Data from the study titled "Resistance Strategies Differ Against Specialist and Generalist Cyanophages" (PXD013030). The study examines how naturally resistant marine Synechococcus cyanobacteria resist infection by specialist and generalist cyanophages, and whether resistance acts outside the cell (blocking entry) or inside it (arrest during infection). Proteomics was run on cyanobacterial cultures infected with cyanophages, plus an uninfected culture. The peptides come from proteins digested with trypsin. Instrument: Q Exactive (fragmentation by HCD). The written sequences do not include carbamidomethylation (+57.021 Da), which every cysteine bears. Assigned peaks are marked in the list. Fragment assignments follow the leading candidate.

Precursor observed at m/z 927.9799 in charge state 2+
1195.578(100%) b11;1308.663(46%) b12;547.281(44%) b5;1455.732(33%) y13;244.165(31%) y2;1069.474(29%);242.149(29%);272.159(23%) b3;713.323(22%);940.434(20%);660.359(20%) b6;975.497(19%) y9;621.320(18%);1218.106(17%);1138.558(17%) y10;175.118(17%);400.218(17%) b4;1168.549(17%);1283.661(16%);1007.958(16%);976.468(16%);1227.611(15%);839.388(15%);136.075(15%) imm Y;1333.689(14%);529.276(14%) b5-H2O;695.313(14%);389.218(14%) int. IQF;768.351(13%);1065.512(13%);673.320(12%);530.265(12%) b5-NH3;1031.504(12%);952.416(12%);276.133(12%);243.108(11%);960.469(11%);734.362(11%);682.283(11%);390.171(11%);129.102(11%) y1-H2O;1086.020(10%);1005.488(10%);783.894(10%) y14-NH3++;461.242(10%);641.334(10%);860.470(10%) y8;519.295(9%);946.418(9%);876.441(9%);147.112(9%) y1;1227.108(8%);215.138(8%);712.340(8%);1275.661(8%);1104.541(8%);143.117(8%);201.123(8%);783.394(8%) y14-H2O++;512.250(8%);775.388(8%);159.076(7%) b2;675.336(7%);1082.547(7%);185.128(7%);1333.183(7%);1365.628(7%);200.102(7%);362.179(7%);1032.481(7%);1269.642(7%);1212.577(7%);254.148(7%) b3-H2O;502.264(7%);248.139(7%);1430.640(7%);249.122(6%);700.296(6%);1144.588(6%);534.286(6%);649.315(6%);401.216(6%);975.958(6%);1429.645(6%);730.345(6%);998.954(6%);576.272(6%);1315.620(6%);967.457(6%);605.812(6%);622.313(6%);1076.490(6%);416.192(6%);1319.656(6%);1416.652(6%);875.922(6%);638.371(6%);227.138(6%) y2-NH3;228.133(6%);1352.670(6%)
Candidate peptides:
- SAIQFIGYDSILTSDPK	very high
Formula: C84H131N19O28
Backbone bonds with an ion: 12 of 16
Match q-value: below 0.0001
Stretches of unproven order: S1-A2, S10-I11, T13-D15